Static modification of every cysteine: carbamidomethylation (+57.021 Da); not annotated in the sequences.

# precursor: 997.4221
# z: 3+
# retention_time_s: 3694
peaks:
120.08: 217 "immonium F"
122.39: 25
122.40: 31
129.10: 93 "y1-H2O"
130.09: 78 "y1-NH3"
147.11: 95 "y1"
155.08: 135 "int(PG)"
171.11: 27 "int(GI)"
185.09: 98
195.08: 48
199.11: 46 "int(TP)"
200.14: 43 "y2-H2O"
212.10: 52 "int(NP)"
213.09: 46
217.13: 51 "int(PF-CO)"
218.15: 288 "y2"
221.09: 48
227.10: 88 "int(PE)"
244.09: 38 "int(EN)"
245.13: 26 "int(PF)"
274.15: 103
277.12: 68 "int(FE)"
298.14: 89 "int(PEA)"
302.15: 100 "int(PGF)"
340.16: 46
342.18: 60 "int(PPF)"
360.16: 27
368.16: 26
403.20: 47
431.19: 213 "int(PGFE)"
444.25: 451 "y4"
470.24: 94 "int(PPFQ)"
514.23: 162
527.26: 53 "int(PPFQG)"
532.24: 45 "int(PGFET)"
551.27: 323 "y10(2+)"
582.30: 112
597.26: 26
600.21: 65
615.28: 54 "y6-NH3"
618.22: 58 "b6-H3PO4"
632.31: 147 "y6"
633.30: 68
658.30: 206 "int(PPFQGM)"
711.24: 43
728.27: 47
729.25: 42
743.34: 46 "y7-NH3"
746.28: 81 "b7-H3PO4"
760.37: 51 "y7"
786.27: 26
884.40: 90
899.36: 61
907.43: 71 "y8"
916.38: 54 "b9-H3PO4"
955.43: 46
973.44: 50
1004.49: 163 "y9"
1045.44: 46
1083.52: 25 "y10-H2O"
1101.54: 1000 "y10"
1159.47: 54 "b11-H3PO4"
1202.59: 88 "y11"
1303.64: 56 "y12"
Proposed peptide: MDSS(ph)NTQGIENPGFETTPPFQGMPEAK - weak; or MDS(ph)SNTQGIENPGFETTPPFQGMPEAK - very weak; or MDSSNT(ph)QGIENPGFETTPPFQGMPEAK - very weak
The peaks do not settle the modification site.
Protein: V-set immunoregulatory receptor (Vsir, A0A171EBK7)
Position in protein: 230-256
Organism: Mus musculus

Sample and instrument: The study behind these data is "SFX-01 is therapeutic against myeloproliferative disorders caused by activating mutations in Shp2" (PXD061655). The sample material stems from Mus musculus. Recorded for this sample: material: CD11b+ myeloid bone marrow cells; genotype: Ptpn11 D61G heterozygous; time: 2 h; medium: serum-free medium; extract: TiO2-enriched phosphopeptides. Cleaved with trypsin. The instrument used was Q Exactive.